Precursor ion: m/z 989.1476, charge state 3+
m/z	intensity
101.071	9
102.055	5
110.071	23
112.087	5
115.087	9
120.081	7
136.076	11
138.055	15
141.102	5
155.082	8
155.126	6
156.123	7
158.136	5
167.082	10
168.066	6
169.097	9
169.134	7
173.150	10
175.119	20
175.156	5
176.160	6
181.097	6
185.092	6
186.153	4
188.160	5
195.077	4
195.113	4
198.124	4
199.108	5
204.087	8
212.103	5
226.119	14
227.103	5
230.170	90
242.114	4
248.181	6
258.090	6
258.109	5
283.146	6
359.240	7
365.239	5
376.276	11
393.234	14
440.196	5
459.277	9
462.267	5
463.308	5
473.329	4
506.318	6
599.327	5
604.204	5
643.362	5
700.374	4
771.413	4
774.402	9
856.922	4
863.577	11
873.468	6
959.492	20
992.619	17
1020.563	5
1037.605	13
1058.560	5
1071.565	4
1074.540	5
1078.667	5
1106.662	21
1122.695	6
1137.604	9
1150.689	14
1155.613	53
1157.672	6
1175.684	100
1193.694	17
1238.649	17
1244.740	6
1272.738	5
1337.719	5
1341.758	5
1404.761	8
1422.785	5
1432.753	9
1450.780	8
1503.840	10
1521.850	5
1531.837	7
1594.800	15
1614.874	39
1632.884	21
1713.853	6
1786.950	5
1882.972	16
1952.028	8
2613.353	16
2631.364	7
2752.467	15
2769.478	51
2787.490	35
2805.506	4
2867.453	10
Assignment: [TMT6plex]-YIK[TMT6plex]ENS[Phospho]PC[Carbamidomethyl]VT[Phospho]PVSTATHSLSR 99%
Modified residues: a TMT 6/10/11-plex tag on the N-terminus, a TMT 6/10/11-plex tag on K3, phosphorylation on S6, carbamidomethylation on C8 and phosphorylation on T10 | Error: -0.5 ppm | Share of listed intensity explained: 43% | Protein: Retinoblastoma-like protein 2 (RBL2, Q08999) | Protein positions: 408-428 | Taxon: Homo sapiens | Measured neutral mass: 2964.421 Da | Residues the ladder does not order: S6-T10, S13-T14, S18-S20
Identified fragments: 175.119 y1, 462.267 y4, 599.327 y5, 700.374 y6, 771.413 y7, 959.492 y9, 1058.560 y10, 1155.613 y11, 393.234 b1, 506.318 b2, 863.577 b3, 992.619 b4, 1106.662 b5, 1137.604 y11-H2O, 1238.649 y12-H3PO4, 1337.719 y13-H3PO4, 1594.800 y15-H3PO4, 1175.684 b6-H3PO4, 1272.738 b7-H3PO4, 1531.837 b9-H3PO4, 856.922 b10-H3PO4++, 365.239 a1, 1078.667 a5, 102.055 immonium E, 110.071 immonium H, 112.087 immonium R-NH3, 136.076 immonium Y, 230.170 tag ion

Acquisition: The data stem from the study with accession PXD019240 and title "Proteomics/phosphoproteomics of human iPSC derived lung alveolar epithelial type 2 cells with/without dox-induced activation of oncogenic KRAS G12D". The sample is from Homo sapiens. The enzyme used for digestion was trypsin. MS instrument: Q Exactive HF-X. The software merged each recognised isotope cluster into one peak at charge 1.